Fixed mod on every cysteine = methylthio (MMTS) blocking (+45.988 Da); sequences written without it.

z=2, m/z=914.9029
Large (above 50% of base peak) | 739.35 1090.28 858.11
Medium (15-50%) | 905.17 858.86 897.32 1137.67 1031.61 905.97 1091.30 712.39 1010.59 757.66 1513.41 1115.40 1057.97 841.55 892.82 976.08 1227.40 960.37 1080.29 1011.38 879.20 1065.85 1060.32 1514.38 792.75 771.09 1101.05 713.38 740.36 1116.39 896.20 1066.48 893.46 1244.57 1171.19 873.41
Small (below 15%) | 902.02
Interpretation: NREPLEPEDFGNDPAE (0.75); anything else (0.25)
Explained peaks:
mz,ion
739.35,b6
1090.28,y10
858.11,y15^2+
1091.30,y10 iso1
1513.41,b13
1227.40,b10
1080.29,b9
1514.38,b13 iso1
740.36,b6 iso1

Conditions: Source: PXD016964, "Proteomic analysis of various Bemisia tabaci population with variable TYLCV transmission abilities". Sample from Bemisia tabaci. Recorded for this sample: material: whole adult insects; medium: cotton seedlings. Proteins were digested with trypsin. Data acquired on LTQ Orbitrap Velos. Expect fragment mass errors of up to 0.5 m/z.